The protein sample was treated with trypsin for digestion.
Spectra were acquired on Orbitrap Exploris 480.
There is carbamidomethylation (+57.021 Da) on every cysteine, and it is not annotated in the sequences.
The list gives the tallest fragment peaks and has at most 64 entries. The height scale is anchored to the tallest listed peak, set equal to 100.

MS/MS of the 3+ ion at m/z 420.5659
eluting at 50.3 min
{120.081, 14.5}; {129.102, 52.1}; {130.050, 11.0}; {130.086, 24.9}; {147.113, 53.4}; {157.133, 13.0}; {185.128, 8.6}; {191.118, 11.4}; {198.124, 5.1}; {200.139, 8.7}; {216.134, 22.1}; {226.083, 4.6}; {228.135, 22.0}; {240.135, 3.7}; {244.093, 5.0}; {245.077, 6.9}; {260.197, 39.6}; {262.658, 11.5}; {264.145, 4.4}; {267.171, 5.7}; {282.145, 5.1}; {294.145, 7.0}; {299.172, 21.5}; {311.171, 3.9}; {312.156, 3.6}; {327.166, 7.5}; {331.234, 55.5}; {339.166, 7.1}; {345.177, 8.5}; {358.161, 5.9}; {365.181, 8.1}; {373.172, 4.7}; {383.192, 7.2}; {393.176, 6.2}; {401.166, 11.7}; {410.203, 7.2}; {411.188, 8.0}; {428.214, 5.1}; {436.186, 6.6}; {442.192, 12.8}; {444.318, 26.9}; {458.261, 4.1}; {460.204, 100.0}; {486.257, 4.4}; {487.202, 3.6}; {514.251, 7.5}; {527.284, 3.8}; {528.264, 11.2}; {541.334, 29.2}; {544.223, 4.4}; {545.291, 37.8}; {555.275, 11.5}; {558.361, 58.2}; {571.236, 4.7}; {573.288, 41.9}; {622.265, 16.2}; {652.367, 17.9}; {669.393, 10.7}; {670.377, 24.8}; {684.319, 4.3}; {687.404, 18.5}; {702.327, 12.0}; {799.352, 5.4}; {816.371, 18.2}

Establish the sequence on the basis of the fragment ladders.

Precursor m/z = 420.5659, charge = 3+, neutral mass = 1258.676 Da.

y ladder from the C-terminus, baseline water + proton = 19.018:
y1 147.113: +128.095 = K
y2 260.197: +113.084 = L/I
y3 331.234: +71.037 = A
y4 444.318: +113.084 = L/I
y5 558.361: +114.043 = N
y6 687.404: +129.043 = E
Final y -> MH+: 572.28 = unidentified residues

b ladder from the N-terminus, baseline proton = 1.007:
b2 216.134: +215.127 = a gap consistent with K + S
b3 345.177: +129.043 = E
b4 460.204: +115.027 = D
b5 573.288: +113.084 = L/I
b6 702.327: +129.039 = E
b7 816.371: +114.044 = N

The steps fix [215.127]EDLENLALK, where a mass stands for residues that they leave open. L is written for L/I.

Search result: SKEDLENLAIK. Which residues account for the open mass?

- SK: calculated 215.127, observed 215.127
Total: 1258.677 Da calculated, 1258.676 Da from the precursor.

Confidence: 99%
Peaks accounted for: 129.102 -> y1-H2O, 130.086 -> y1-NH3, 147.113 -> y1, 157.133 -> int LA-CO, 185.128 -> int LA, 198.124 -> b2-H2O, 200.139 -> int NL-CO, 216.134 -> b2, 226.083 -> int EN-H2O, 228.135 -> int NL, 244.093 -> int EN, 245.077 -> int ED, 260.197 -> y2, 299.172 -> int NLA, 327.166 -> b3-H2O, 331.234 -> y3, 345.177 -> b3, 358.161 -> int EDL, 373.172 -> int KED, 428.214 -> int ENLA, 442.192 -> b4-H2O, 444.318 -> y4, 458.261 -> y8^2, 460.204 -> b4, 486.257 -> int KEDL, 487.202 -> int EDLE, 541.334 -> y5-NH3, 545.291 -> a5, 555.275 -> b5-H2O, 558.361 -> y5, 573.288 -> b5, 669.393 -> y6-H2O, 670.377 -> y6-NH3, 684.319 -> b6-H2O, 687.404 -> y6, 702.327 -> b6, 799.352 -> b7-NH3, 816.371 -> b7